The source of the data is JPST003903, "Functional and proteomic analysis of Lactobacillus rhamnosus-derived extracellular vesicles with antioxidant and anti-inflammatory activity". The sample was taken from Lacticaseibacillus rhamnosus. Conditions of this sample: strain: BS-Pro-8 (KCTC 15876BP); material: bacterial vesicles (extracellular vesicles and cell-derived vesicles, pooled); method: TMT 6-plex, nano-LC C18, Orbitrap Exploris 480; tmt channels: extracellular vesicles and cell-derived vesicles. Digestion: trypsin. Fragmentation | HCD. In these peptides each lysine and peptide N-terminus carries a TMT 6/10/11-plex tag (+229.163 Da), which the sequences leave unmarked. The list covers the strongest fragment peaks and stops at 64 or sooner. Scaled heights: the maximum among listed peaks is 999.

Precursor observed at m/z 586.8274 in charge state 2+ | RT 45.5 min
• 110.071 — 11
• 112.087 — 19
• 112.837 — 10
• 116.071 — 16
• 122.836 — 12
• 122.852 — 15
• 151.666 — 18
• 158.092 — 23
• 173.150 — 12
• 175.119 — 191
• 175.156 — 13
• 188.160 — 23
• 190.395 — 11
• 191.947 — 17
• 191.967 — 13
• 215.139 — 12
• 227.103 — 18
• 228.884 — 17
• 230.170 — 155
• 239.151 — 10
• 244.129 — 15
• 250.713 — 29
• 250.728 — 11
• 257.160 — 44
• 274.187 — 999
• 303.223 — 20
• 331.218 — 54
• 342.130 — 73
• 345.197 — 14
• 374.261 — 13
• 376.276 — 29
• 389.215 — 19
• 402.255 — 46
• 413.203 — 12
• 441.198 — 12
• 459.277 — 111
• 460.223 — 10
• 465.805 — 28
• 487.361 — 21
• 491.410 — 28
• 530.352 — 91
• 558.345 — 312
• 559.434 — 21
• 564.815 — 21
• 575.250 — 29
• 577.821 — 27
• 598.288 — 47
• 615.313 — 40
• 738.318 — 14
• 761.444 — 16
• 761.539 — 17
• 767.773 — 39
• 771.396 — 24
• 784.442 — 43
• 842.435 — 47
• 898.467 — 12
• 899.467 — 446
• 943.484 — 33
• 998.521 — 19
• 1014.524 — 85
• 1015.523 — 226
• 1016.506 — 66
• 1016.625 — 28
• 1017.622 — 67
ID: TAGVPEDVR, secure
Modifications: only the fixed ones | Elemental formula: C47[13C]4H86N13[15N]O17 | Precursor mass error: +0.2 ppm | Intensity explained: 72% | Bonds covered: 7 of 8 | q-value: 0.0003
What each peak is: 274.187 is y2+, 899.467 is b7+, 558.345 is b4+, 175.119 is y1+, 230.170 is intact tag, 459.277 is b3+, 530.352 is a4+, 342.130 is internal PED, 331.218 is b1+, 598.288 is y5-NH3+, 842.435 is y8+, 402.255 is b2+, 257.160 is y2-NH3+, 784.442 is b6+, 615.313 is y5+, 577.821 is precursor-H2O++, 771.396 is y7+, 158.092 is y1-NH3+, 303.223 is a1+, 112.087 is R-NH3 immonium, 389.215 is y3+, 227.103 is internal PE, 374.261 is a2+, 441.198 is internal VPED